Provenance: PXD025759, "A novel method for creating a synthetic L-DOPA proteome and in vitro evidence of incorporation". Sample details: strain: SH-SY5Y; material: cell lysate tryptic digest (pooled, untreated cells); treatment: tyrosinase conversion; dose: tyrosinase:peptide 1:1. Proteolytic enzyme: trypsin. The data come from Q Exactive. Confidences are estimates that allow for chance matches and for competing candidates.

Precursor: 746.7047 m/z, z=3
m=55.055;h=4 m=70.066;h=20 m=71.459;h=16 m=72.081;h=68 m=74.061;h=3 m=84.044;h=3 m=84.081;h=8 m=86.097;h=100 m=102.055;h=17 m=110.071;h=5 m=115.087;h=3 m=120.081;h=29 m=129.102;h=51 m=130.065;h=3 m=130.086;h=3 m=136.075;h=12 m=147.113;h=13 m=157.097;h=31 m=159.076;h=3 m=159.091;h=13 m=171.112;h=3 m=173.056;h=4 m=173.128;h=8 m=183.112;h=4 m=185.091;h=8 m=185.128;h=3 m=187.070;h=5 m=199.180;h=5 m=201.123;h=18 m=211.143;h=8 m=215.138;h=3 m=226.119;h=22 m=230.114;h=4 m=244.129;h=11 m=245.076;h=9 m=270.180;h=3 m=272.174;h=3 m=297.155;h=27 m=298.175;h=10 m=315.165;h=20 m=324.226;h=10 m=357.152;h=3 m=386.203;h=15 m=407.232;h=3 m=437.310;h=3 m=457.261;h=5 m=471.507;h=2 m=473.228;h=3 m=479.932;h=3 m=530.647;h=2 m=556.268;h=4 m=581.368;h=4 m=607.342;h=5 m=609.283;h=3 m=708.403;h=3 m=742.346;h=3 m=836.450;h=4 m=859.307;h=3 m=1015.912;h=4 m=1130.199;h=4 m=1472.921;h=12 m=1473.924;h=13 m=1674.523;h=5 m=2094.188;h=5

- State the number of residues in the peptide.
  Residues: 21.

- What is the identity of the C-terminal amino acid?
  K, that is, lysine.

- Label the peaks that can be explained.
  y1 (147.113); y1^2 (74.061); y3 (407.232); y5 (607.342); y6 (708.403); y8 (836.450); b1 (157.097); b2 (244.129); b3 (315.165); b4 (386.203); y1-NH3 (130.086); b2-H2O (226.119); b3-H2O (297.155); b6-H2O (556.268); b7-H2O (742.346); a1 (129.102); int. SA (159.076); int. TV-CO (173.128); int. TV-H2O (183.112); int. EG (187.070); int. TV (201.123); int. SAA (230.114); int. ED (245.076); V immonium (72.081); E-H2O immonium (84.044); K-NH3 immonium (84.081); L/I immonium (86.097); E immonium (102.055); W immonium (159.091)

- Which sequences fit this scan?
  (carb)-LSAASTWLEDEGVGATTVM(ox)LK, good

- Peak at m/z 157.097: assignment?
  The ion b1 gives the peak at m/z 157.097; it corresponds to the first residue (L), charge 1+.

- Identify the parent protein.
  Hypoxia up-regulated protein 1 (HYOU1, Q9Y4L1), residues 775 to 795.

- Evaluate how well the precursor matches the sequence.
  The theoretical m/z is 746.7035, which gives an error of +1.7 ppm.

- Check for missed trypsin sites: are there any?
  Zero missed sites.